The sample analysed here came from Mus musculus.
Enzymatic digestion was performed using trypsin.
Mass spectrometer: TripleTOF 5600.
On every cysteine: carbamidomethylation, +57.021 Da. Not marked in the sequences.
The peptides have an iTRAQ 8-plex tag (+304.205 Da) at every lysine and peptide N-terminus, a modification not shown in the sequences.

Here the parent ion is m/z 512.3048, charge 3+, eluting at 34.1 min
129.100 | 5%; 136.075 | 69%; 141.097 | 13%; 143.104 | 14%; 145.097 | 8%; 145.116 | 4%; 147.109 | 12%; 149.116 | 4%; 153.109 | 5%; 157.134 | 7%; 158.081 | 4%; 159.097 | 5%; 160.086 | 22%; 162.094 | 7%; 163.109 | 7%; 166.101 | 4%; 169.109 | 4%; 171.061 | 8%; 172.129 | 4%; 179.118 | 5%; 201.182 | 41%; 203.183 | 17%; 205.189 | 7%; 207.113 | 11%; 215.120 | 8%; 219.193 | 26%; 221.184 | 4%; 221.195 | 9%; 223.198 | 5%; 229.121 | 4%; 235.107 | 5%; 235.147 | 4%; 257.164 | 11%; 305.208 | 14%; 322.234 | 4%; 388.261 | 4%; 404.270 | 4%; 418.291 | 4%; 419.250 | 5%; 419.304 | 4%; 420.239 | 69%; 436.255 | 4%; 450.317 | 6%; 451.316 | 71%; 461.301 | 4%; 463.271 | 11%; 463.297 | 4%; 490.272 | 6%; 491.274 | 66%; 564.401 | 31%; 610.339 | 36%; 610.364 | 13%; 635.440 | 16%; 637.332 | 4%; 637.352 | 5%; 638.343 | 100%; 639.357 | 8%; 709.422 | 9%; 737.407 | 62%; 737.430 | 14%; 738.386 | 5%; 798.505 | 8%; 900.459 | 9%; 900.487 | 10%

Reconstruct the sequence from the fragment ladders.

Given a precursor m/z of 512.3048 and a charge of 3+, the neutral mass equals 1533.893 Da.

From a start of water plus a proton (19.018), the y ions read from the C-terminal end:
y1 451.316: +432.298 = K(+304.21)
y2 564.401: +113.085 = L/I
y3 635.440: +71.039 = A
y4 798.505: +163.065 = Y
MH+ exceeds the last y ion by 736.39, corresponding to a gap, left open

The b series is read from the N-terminus and starts from a proton (1.007):
b1 420.239: +419.232 = D with the terminal +304.21
b2 491.274: +71.035 = A
b3 638.343: +147.069 = F
b4 737.407: +99.064 = V
b5 900.487: +163.080 = Y
From: last b ion; to: whole peptide (MH+ - H2O); difference: 616.40 = a gap, left open

The matched sequence, DAFVYAIK, has a theoretical mass of 1533.902 Da. The ladders do not distinguish L from I.

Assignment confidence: 99%
Assignments: b3 (638.343); y1 (451.316); b1 (420.239); Y immonium (136.075); b2 (491.274); b4 (737.407); a3 (610.339); y2 (564.401); y3 (635.440); internal YA-CO (207.113); b5 (900.487); a4 (709.422); y4 (798.505); internal YA (235.107)